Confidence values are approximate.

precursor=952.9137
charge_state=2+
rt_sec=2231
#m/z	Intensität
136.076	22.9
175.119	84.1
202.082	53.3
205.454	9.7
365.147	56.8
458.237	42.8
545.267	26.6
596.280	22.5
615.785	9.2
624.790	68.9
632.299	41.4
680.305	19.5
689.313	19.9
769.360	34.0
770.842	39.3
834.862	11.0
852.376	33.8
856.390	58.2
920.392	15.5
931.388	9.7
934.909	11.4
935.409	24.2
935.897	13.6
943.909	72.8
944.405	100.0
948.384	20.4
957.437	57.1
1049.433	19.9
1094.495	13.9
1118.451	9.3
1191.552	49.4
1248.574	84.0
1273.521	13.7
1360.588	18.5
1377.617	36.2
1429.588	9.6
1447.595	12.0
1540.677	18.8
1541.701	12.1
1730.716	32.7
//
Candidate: SNYYEGPHTSHSSPADR (prob. 0.99)
Mods: none
Molecular formula: C80H113N25O30
Theoretical neutral mass: 1903.8085 Da
Protein match: Isoform 3 of NTF2-related export protein 2 (NXT2, Q9NPJ8-3)
Residues: 20-36
Protein's organism: Homo sapiens
Measured neutral mass: 1903.813 Da
Order not shown by the fragments: S1-N2, P14-D16
Peak labels: 944.405 = parent-NH3^2+, 175.119 = y1, 1248.574 = y12, 943.909 = parent-H2O^2+, 624.790 = y12^2+, 856.390 = y8, 957.437 = y9, 365.147 = b3, 202.082 = b2, 1191.552 = y11, 458.237 = y4, 632.299 = y6, 770.842 = y14^2+, 1377.617 = y13, 769.360 = y7, 852.376 = y15^2+, 1730.716 = b16, 545.267 = y5, 136.076 = Y immonium, 596.280 = y11^2+, 948.384 = b8, 689.313 = y13^2+, 1049.433 = b9, 680.305 = y13-H2O^2+, 1540.677 = y14, 1360.588 = y13-NH3, 920.392 = a8, 1094.495 = y10, 1273.521 = b11, 1447.595 = b13, 1429.588 = b13-H2O, 1118.451 = b10-H2O, 615.785 = y12-H2O^2+

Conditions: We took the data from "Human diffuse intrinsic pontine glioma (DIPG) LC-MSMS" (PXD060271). The sample is from Homo sapiens. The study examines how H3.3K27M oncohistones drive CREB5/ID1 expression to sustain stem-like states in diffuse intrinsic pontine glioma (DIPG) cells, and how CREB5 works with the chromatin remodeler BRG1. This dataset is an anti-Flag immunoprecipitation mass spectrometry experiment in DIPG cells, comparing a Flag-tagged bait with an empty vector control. The protease used was trypsin. For these measurements the instrument was Q Exactive HF and fragmentation was done by HCD.